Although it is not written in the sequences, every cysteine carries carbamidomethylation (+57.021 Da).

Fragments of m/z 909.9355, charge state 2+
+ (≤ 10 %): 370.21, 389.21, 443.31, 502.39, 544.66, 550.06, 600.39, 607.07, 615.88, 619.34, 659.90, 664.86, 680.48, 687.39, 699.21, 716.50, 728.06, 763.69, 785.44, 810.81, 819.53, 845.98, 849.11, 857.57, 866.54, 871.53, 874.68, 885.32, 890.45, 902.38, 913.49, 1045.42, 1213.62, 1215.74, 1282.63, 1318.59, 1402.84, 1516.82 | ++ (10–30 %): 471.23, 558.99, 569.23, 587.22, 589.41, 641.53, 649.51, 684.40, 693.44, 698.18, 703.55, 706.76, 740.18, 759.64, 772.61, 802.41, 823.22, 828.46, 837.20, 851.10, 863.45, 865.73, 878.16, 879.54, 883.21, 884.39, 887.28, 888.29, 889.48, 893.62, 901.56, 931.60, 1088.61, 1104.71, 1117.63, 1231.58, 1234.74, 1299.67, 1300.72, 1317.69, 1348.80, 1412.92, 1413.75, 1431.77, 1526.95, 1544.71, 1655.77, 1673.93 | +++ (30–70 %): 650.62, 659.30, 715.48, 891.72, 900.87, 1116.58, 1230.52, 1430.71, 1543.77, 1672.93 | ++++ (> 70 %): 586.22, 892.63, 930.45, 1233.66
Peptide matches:
#1 RANEDESQWNSLLEK [near certain, 99%]
Modifications: none
Molecular formula: C76H119N23O29
Bond coverage: 11 of 14
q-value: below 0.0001
Protein's organism: Staphylococcus aureus
Precursor neutral mass: 1817.856 Da
Order not shown by the fragments: R1-E4
Peaks accounted for: 586.22 is b5, 930.45 is b8, 1233.66 is y10, 1116.58 is b9, 1543.77 is b13, 1230.52 is b10, 1430.71 is b12, 715.48 is b6, 659.30 is b11²⁺, 1672.93 is b14, 900.87 is precursor-H2O²⁺, 1431.77 is b12 M+1, 889.48 is y7, 698.18 is b6-NH3, 1673.93 is b14 M+1, 1317.69 is b11, 1544.71 is b13 M+1, 1104.71 is y9, 589.41 is y5, 802.41 is b7, 569.23 is b5-NH3, 703.55 is y6, 931.60 is b8 M+1, 471.23 is b4, 1299.67 is b11-H2O, 1234.74 is y10 M+1, 1231.58 is b10 M+1, 1117.63 is b9 M+1, 1655.77 is b14-NH3, 1348.80 is y11, 1300.72 is b11-H2O M+1, 587.22 is b5 M+1, 871.53 is y7-H2O, 1318.59 is b11 M+1, 389.21 is y3, 502.39 is y4, 913.49 is b8-NH3, 716.50 is b6 M+1, 1213.62 is b10-NH3, 687.39 is a6, 699.21 is b6-NH3 M+1, 890.45 is y7 M+1, 785.44 is b7-NH3, 443.31 is a4

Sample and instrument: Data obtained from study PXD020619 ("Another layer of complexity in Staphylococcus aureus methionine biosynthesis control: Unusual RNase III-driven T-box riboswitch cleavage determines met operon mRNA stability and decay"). The sample derives from Staphylococcus aureus subsp. aureus str. Newman. The enzyme used for digestion was trypsin. Fragmentation technique: CID. Expect fragment mass errors of up to 0.5 m/z.